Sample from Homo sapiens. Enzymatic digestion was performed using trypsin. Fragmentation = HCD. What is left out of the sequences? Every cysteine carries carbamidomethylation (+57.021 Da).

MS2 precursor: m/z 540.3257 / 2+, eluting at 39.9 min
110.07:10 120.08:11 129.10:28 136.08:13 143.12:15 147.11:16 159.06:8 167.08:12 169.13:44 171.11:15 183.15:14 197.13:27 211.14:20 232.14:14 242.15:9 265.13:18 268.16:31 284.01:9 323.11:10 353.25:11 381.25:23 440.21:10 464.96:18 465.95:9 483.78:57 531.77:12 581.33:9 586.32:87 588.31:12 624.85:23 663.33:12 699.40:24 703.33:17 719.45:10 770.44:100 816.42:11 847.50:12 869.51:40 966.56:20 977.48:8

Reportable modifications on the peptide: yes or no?
None.

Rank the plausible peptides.
- IPVALPENVK - 0.99

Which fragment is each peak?
* 770.44 = y7
* 586.32 = y5
* 483.78 = y9 2+
* 169.13 = PV-CO internal
* 869.51 = y8
* 268.16 = PVA internal
* 129.10 = y1-H2O
* 197.13 = PV internal
* 699.40 = y6
* 381.25 = b4
* 211.14 = b2
* 966.56 = y9
* 147.11 = y1
* 171.11 = VA internal
* 143.12 = VA-CO internal
* 183.15 = a2
* 353.25 = a4
* 440.21 = PENV internal

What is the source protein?
MORC family CW-type zinc finger protein 1 (MORC1, Q86VD1), residues 656 to 665.